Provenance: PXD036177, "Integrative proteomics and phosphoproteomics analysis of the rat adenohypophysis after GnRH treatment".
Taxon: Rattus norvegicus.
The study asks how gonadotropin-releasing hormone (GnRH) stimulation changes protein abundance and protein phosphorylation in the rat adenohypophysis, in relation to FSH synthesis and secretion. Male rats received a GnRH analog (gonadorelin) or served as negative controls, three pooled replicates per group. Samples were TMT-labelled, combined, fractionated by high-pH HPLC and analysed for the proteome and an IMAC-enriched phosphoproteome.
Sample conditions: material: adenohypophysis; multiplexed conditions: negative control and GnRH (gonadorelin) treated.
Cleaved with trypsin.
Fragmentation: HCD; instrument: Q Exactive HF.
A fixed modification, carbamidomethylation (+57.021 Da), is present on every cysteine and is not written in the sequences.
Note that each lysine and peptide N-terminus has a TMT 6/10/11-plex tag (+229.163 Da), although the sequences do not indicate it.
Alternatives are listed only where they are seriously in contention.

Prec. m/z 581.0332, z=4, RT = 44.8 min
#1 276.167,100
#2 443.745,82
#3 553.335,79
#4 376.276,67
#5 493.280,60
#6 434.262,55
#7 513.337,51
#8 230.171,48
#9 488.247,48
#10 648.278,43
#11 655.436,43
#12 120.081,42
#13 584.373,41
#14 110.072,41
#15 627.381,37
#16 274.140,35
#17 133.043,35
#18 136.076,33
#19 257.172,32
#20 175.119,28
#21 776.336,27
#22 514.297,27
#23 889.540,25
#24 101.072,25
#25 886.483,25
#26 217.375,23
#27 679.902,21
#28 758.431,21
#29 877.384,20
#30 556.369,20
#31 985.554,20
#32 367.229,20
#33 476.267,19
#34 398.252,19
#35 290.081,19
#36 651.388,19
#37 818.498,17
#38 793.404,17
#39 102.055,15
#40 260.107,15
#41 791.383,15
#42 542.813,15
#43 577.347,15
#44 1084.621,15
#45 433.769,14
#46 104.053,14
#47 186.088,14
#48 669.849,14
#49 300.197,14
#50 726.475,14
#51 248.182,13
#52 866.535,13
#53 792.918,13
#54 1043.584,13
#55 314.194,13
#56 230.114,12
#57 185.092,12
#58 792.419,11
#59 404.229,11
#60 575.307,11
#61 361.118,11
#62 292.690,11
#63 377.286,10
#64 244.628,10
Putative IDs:
#1 HFIMQVVCEATQCPDTR, almost certain
Modified residues: only the fixed ones; Calculated mass: 2320.0965 Da; Error: +3.1 ppm; Matched intensity: 52%; Bonds covered: 13 of 16; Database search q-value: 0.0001; Source protein: Importin subunit beta-1 (Kpnb1, P52296); Residues the ladder does not order: C8-A10, P14-D15
Interpreted peaks: 276.167 y2+, 443.745 b5++, 493.280 b6++, 230.171 whole tag, 488.247 y4+, 648.278 y5+, 120.081 F immonium, 110.072 H immonium, 627.381 b3+, 133.043 C(cam) immonium, 175.119 y1+, 776.336 y6+, 514.297 b2+, 101.072 Q immonium, 886.483 b5+, 758.431 b4+, 877.384 y7+, 985.554 b6+, 367.229 b1+, 290.081 internal CE, 102.055 E immonium, 260.107 internal MQ, 542.813 b7++, 1084.621 b7+, 104.053 M immonium, 314.194 b3++, 230.114 internal TQ, 361.118 internal CEA, 244.628 y4++